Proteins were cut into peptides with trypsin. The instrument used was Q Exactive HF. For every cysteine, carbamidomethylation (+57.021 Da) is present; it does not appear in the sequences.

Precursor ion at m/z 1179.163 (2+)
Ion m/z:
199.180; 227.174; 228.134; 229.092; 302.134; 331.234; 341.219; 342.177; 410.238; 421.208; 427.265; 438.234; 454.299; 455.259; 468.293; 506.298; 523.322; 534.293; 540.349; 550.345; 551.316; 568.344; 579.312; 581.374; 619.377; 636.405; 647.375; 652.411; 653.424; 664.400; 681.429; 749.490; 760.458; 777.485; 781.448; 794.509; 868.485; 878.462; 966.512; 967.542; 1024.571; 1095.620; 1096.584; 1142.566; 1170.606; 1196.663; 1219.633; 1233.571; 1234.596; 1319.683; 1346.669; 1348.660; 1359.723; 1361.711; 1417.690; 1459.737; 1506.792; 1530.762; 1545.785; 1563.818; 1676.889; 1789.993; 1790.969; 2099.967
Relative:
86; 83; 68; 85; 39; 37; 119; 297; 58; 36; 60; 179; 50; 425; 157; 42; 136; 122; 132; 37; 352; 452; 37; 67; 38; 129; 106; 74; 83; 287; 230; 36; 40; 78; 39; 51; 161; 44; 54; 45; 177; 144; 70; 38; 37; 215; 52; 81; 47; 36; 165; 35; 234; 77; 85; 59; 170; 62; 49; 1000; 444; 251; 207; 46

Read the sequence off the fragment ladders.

With m/z 1179.163 and charge 2+, the precursor has a neutral mass of 2356.311 Da.

y ladder (C-terminus first), start = water + proton (19.018):
y 331.234: +312.216 = a gap consistent with R + R
y 468.293: +137.059 = H
y 581.374: +113.081 = L/I
y 652.411: +71.037 = A
y 781.448: +129.037 = E
y 868.485: +87.037 = S
y 967.542: +99.057 = V
y 1024.571: +57.029 = G
y 1095.620: +71.049 = A
y 1196.663: +101.043 = T
y 1359.723: +163.060 = Y
y 1506.792: +147.069 = F
y 1563.818: +57.026 = G
y 1676.889: +113.071 = L/I
End of the y ladder to MH+: 680.43 = a gap, not read here

The b-ion series, read from the N-terminus, with a start of 1.007 (one proton):
b2 227.174: +226.167 = a gap consistent with L/I + L/I
b3 341.219: +114.045 = N
b4 455.259: +114.040 = N
b5 568.344: +113.085 = L/I
b6 681.429: +113.085 = L/I
b7 794.509: +113.080 = L/I

Sequence with mass gaps: [226.167 Da]NNLLLGFYTAGVSEALH[312.216 Da]. Each L may be isoleucine.

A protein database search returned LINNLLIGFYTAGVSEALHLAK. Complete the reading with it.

LI weighs 226.168, for the gap of 226.167.
LAK weighs 312.216, for the gap of 312.216.
Its calculated mass is 2356.315 Da, and the precursor gives 2356.311.

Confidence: confident, 99%
Ions assigned: 331.234 y3, 468.293 y4, 581.374 y5, 652.411 y6, 781.448 y7, 868.485 y8, 967.542 y9, 1024.571 y10, 1095.620 y11, 1196.663 y12, 1359.723 y13, 1506.792 y14, 1563.818 y15, 1676.889 y16, 1789.993 y17, 227.174 b2, 341.219 b3, 455.259 b4, 568.344 b5, 681.429 b6, 794.509 b7, 1545.785 y15-18, 438.234 b4-17, 551.316 b5-17, 664.400 b6-17, 777.485 b7-17, 199.180 a2, 427.265 a4, 540.349 a5, 228.134 internal-IN, 229.092 internal-NN, 342.177 internal-INN, 454.299 internal-NLLI